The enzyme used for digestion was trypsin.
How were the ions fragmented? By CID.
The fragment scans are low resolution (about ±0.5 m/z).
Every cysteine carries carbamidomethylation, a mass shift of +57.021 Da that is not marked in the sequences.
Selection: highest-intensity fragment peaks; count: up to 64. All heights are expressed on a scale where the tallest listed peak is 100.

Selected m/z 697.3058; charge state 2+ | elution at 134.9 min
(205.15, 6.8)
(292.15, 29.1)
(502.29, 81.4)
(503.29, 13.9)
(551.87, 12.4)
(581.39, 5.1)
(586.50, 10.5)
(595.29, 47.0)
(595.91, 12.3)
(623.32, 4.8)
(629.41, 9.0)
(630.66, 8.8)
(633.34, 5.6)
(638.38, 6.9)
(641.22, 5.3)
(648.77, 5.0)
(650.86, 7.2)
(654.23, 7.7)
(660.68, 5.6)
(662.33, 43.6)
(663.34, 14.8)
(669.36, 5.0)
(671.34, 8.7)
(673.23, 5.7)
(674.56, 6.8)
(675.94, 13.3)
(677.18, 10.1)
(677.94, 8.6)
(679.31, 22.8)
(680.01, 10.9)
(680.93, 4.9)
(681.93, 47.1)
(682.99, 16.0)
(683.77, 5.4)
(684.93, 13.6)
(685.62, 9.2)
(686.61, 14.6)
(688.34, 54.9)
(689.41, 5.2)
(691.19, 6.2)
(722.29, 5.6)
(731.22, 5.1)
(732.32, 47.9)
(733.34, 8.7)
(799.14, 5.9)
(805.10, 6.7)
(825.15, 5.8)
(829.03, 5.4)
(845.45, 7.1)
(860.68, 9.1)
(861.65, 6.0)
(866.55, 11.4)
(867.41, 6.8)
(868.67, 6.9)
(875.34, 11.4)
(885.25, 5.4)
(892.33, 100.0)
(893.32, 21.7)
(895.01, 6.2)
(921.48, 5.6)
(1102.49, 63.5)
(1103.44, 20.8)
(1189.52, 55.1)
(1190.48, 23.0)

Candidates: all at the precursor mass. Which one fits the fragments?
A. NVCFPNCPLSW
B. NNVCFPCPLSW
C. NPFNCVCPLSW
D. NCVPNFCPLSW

(C)
The counts of b and y ions that match are 8 for A, 8 for B, 10 for C and 8 for D.

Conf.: near certain, 99%
Peak assignments: 205.15: y1, 292.15: y2, 502.29: y4, 662.33: y5, 921.48: y7, 633.34: b5, 732.32: b6, 892.33: b7, 1102.49: b9, 1189.52: b10, 875.34: b7-NH3, 688.34: precursor-H2O++, 503.29: y4 isotope, 663.34: y5 isotope, 733.34: b6 isotope, 893.32: b7 isotope, 1103.44: b9 isotope, 1190.48: b10 isotope